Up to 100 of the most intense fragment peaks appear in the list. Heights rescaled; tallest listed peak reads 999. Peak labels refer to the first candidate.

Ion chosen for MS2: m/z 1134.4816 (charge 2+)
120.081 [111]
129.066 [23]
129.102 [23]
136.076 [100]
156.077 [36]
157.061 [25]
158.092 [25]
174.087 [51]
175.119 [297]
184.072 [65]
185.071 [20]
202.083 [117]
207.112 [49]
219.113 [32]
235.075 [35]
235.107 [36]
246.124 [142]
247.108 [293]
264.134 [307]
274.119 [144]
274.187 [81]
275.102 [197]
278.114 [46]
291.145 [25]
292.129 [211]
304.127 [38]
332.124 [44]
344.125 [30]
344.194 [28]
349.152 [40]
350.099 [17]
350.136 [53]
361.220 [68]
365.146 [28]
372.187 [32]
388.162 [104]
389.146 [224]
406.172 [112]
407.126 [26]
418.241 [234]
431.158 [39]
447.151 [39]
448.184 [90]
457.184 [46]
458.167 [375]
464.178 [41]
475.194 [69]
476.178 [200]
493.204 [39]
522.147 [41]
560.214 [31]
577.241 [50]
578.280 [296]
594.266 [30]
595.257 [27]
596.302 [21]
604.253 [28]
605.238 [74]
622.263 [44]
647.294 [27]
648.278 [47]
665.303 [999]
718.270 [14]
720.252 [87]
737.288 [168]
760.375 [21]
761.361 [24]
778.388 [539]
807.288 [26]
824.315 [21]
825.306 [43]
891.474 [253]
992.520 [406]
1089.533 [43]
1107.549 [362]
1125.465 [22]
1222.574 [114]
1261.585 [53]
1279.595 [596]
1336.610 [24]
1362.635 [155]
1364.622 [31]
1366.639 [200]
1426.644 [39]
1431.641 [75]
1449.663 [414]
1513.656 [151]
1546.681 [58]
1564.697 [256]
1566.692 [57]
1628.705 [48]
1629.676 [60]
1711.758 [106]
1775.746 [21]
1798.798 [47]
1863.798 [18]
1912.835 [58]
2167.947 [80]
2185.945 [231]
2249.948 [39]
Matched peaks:
y1 +R: 175.119
y2 +V: 274.187
y3 +S: 361.220
y4 +G: 418.241
y6 +SC[Carbamidomethyl]: 665.303
y7 +L: 778.388
y8 +L: 891.474
y9 +T: 992.520
y10 +D: 1107.549
y11 +D: 1222.574
y12 +G: 1279.595
y13 +M[Oxidation]: 1426.644
y14 +S: 1513.656
y16 +FD: 1775.746
b2 +QY: 292.129
b3 +N: 406.172
b4 +S: 493.204
y1-NH3: 158.092
y3-NH3: 344.194
y6-H2O: 647.294
y6-NH3: 648.278
y7-H2O: 760.375
y7-NH3: 761.361
y10-H2O: 1089.533
y12-H2O: 1261.585
y13-CH4SO: 1362.635
y14-CH4SO: 1449.663
y15-CH4SO: 1564.697
y16-CH4SO: 1711.758
y17-CH4SO: 1798.798
y18-CH4SO: 1912.835
b2-H2O: 274.119
b2-NH3: 275.102
b3-H2O: 388.162
b3-NH3: 389.146
b4-H2O: 475.194
b4-NH3: 476.178
b5-H2O: 622.263
b6-H2O: 737.288
b7-H2O: 824.315
b7-NH3: 825.306
a2: 264.134
NS-CO internal: 174.087
NS-H2O internal: 184.072
NS internal: 202.083
SF-CO internal: 207.112
SM[Oxidation] internal: 235.075
SF internal: 235.107
YN internal: 278.114
SFD-H2O internal: 332.124
NSF internal: 349.152
SFD internal: 350.136
YNS internal: 365.146
DSM[Oxidation]G internal: 407.126
NSFD internal: 464.178
imm F: 120.081
imm Y: 136.076
Peptide: QYNSFDSM[Oxidation]GDDTLLSC[Carbamidomethyl]GSVR (firm, 99%)
Formula: C92H142N26O37S2 | Monoisotopic mass: 2266.9471 Da | Share of listed intensity explained: 73%

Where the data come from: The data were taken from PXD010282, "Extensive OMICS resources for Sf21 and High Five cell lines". Species listed for the study: Spodoptera frugiperda and Trichoplusia ni. Experimental condition: strain: Sf21; material: cells; extract: tryptic peptides, high pH reversed-phase prefractionated; method: MaxQuant Andromeda peak list, HCD FTMS. Proteins were cut into peptides with trypsin. Fragment m/z values are singly charged equivalents where a charge could be assigned, and as recorded otherwise.